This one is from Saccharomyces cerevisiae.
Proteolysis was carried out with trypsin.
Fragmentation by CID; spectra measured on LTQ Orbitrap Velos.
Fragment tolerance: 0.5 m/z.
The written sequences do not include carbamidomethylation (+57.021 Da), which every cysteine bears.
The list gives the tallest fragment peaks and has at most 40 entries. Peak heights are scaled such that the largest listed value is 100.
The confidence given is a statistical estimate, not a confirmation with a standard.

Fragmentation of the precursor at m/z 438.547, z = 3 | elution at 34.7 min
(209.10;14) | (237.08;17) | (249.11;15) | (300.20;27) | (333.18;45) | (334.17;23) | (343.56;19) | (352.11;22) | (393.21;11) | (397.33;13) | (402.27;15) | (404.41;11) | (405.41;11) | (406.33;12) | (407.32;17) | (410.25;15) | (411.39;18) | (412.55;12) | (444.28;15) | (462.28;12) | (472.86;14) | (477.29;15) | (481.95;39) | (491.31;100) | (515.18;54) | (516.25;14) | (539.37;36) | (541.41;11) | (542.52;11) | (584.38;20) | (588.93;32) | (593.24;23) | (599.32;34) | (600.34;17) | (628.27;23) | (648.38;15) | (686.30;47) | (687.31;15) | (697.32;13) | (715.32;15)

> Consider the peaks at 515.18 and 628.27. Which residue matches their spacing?
The interval measures 113.09 and matches leucine or isoleucine (L/I), residue mass 113.08.

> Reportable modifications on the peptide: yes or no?
No, none to report.

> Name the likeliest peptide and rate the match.
  HVDYLSHEWK (0.99)

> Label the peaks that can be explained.
209.10 a2; 237.08 b2; 300.20 y4^2+; 333.18 y2; 343.56 y5^2+; 352.11 b3; 462.28 y3; 481.95 y7^2+; 491.31 b8^2+; 515.18 b4; 516.25 b4 isotope; 539.37 y8^2+; 584.38 b9^2+; 588.93 y9^2+; 599.32 y4; 600.34 y4 isotope; 628.27 b5; 686.30 y5; 687.31 y5 isotope; 697.32 b6-18; 715.32 b6

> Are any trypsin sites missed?
No, none.

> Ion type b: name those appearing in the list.
b2, b3, b4, b5, b6, b8 and b9.

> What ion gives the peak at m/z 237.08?
That peak, m/z 237.08, is b2: the first 2 residues (HV), charge 1+.

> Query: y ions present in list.
y2, y3, y4, y5, y7, y8 and y9.